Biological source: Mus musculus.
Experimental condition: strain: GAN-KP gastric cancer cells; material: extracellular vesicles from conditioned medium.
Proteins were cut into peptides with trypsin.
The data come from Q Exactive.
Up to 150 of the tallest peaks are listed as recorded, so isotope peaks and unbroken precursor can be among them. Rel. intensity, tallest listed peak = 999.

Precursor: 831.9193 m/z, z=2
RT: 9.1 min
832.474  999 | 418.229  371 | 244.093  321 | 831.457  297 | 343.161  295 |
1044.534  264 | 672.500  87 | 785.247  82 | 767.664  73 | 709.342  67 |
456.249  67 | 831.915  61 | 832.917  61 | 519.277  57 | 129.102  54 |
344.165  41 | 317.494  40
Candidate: DQVIYPDGKEDQKK
Confidence: 90%
Lower-ranked matches: none
Mods: none
Molecular formula: C72H115N19O26
Backbone bonds with an ion: 4 of 13
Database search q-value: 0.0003
Source protein: ATP-binding cassette sub-family D member 3 (Abcd3, P55096)
Precursor neutral mass: 1661.824 Da
Labelled peaks: 129.10 = y1-H2O | 244.09 = b2 | 343.16 = b3 | 344.17 = b3 isotope | 456.25 = b4 | 831.92 = precursor++ | 1044.53 = y9